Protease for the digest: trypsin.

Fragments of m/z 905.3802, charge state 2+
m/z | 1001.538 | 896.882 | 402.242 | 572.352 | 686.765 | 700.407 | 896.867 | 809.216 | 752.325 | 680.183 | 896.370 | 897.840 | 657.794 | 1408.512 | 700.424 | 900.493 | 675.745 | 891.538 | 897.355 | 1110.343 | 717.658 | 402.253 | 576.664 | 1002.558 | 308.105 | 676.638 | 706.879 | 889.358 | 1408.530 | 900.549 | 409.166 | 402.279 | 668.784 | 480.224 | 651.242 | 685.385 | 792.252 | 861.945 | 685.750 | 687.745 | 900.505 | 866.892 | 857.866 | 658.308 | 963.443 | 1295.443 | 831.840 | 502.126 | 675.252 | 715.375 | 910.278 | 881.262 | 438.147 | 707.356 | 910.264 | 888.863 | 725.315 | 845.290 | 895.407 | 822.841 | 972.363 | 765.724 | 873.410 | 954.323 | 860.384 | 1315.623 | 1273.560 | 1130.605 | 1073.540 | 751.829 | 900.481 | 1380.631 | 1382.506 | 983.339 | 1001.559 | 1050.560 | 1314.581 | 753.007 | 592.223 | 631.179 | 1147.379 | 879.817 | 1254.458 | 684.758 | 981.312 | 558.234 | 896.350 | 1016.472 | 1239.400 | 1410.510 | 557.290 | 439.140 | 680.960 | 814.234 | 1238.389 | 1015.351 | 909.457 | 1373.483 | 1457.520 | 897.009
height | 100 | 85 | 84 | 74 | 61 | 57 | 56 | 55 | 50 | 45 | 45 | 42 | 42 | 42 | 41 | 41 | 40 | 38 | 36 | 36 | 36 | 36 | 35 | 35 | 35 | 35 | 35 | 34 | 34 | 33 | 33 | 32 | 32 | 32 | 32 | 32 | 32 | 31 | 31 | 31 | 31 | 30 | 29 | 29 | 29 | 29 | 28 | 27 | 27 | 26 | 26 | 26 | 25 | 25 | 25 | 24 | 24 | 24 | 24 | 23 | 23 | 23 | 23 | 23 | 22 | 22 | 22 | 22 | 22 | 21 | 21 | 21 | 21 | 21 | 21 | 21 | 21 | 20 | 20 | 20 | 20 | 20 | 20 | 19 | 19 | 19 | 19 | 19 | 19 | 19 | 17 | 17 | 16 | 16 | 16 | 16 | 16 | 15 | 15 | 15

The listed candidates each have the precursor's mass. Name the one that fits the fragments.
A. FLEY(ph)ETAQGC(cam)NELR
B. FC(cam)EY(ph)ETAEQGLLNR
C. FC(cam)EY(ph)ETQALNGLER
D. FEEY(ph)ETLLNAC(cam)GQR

B

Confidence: 99%
Peak identities: b2 at 308.11; y3 at 402.24; y10-NH3++ at 557.29; y5 at 572.35; b4 at 680.18; y6 at 700.41; y12++ at 751.83; b5 at 809.22; y13-H2O++ at 822.84; y13++ at 831.84; parent-H2O++ at 896.37; parent-NH3++ at 896.87; y8 at 900.49; b6 at 910.26; b7 at 981.31; y9 at 1001.54; b8 at 1110.34; b9 at 1238.39; b9 M+1 at 1239.40; b10 at 1295.44; b11 at 1408.51